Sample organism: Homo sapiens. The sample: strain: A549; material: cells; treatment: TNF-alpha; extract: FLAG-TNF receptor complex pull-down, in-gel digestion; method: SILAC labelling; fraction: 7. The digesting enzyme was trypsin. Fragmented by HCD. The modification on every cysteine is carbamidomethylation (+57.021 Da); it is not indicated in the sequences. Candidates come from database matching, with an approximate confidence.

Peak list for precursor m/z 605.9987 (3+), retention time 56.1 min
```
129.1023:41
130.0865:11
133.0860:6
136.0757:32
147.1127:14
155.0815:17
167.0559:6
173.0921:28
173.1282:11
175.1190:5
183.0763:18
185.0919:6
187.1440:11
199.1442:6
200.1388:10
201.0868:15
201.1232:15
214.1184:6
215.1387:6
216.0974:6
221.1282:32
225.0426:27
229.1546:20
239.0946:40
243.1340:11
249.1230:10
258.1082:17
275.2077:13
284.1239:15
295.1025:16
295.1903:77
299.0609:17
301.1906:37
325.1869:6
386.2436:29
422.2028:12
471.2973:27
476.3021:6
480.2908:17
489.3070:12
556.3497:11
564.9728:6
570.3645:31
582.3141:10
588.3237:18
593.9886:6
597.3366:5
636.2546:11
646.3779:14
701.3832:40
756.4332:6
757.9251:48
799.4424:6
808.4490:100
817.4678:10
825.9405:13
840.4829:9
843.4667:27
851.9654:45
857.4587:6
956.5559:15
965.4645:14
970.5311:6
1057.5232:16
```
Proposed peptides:
1) [Acetyl]-ASTLLRDEELEEIKK (99%)
Modifications: acetylation on the N-terminus; Calculated monoisotopic mass: 1814.9626 Da; Precursor error: +6.4 ppm; Source protein: Calcineurin B homologous protein 1 (CHP1, Q99653); Residues: 5-19; Protein's organism: Homo sapiens; Order not fixed by the main ion series: L5-E9, E11-I13
Matched peaks: y(1)-H2O 129.1023; y(1)-NH3 130.0865; y(1) 147.1127; a(2) 173.0921; b(2)-H2O 183.0763; b(2) 201.0868; y(2) 275.2077; b(3)-H2O 284.1239; y(5) 646.3779; y(11) 2+ 701.3832; y(12) 2+ 757.9251; y(13) 2+ 808.4490; y(14) 2+ 851.9654; b(9) 1057.5232